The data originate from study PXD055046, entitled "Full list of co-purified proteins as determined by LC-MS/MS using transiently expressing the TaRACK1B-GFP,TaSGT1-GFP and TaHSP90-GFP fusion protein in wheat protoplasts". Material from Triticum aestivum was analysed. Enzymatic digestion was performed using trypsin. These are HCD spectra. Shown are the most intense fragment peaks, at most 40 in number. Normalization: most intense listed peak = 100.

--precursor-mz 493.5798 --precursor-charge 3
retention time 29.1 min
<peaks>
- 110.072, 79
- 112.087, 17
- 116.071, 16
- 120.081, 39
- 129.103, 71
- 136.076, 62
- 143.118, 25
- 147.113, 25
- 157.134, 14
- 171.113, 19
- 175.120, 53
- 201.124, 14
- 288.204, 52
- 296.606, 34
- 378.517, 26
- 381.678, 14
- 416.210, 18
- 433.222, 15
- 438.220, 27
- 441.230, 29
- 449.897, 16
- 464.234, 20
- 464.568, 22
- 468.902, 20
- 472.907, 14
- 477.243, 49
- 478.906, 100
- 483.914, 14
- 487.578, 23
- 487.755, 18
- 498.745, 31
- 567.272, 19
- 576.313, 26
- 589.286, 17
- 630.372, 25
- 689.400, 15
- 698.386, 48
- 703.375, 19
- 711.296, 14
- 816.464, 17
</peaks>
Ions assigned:
* 110.07 = Imm-H
* 112.09 = Imm-R-NH3
* 175.12 = y1
* 296.61 = b5++
* 464.57 = y13+++
* 477.24 = y5
* 487.58 = precursor-H2O+++
* 576.31 = y6
* 589.29 = y11++
* 689.40 = y7
Top candidate: STIHDVVLVGGSTR with a calcium ion in place of two protons (+37.947 Da); the site is not settled (prob. 40%)